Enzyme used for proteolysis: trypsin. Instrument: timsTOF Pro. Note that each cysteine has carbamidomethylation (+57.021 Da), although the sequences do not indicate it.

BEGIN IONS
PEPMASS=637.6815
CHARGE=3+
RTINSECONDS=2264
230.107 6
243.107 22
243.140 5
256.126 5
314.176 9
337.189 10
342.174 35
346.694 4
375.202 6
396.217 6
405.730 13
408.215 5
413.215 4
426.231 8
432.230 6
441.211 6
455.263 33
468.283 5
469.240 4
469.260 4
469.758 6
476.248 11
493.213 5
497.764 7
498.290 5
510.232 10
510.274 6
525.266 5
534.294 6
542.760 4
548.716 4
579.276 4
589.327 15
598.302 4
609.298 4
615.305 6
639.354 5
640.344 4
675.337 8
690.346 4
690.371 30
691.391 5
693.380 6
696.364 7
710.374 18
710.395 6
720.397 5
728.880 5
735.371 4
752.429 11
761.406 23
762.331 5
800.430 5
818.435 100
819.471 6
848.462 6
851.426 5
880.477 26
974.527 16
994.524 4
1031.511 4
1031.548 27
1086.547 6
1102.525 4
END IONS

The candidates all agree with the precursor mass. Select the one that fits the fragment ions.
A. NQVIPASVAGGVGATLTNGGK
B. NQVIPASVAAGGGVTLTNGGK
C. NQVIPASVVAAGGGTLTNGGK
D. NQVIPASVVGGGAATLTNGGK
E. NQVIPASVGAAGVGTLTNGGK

Final answer: A, NQVIPASVAGGVGATLTNGGK. b and y ions matched: 15 for A, 11 for B, 9 for C, 10 for D and 10 for E.

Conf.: 99%
Peak annotations:
243.107,b2
256.126,int. PAS
314.176,a3
342.174,b3
375.202,y4
426.231,int. PASVA
455.263,b4
476.248,y5
534.294,b5-H2O
589.327,y6
690.371,y7
710.374,b7
728.880,y17 2+
761.406,y8
800.430,y9-H2O
818.435,y9
880.477,b9
974.527,y11
994.524,b11
1031.548,y12